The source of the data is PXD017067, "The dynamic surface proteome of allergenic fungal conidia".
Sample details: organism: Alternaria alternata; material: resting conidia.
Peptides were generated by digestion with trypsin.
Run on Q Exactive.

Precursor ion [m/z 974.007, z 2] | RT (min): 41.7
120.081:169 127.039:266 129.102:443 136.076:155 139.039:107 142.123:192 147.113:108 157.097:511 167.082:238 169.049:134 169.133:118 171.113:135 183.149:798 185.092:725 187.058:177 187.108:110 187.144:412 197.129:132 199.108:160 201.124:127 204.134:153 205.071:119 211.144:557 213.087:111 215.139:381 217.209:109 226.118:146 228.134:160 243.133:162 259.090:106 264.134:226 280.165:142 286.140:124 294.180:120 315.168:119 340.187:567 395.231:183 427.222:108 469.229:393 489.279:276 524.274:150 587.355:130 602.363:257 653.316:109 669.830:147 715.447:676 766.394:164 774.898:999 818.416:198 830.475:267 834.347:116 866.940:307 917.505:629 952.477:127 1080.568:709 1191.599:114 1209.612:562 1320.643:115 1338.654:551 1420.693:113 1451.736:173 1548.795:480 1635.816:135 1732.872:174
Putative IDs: {"LTPSPLEEYSDILREGK": "high"}
Modifications: none; Chemical formula: C86H139N21O30; Theoretical neutral mass: 1945.9997 Da; Bond coverage: 14 of 16; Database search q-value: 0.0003; Protein match: Small ribosomal subunit protein uS5 (AA0117_g2413, A0A177E3F8); Residues: 242-258; Measured neutral mass: 1945.999 Da; Residues the ladder does not order: L1-T2, R14-E15
Peak identities:
y1-H2O: 129.102
imm(Y): 136.076
y1: 147.113
PS-CO internal: 157.097
PS-H2O internal: 167.082
TP-CO internal: 171.113
PL-CO internal: 183.149
PS internal: 185.092
y2-NH3: 187.108
a2: 187.144
b2-H2O: 197.129
TP internal: 199.108
y2: 204.134
PL internal: 211.144
b2: 215.139
LE internal: 243.133
EE internal: 259.090
TPS internal: 286.140
b3-H2O: 294.180
y3-H2O: 315.168
PLE internal: 340.187
PSPL internal: 395.231
SPLE internal: 427.222
PLEE internal: 469.229
y4: 489.279
PSPLE internal: 524.274
y5: 602.363
PSPLEE internal: 653.316
y11++: 669.830
y6: 715.447
y13-NH3++: 766.394
y13++: 774.898
y14++: 818.416
y7: 830.475
y15++: 866.940
y8: 917.505
y9: 1080.568
y10-H2O: 1191.599
y10: 1209.612
y11-H2O: 1320.643
y11: 1338.654
y12: 1451.736
y13: 1548.795
y14: 1635.816
y15: 1732.872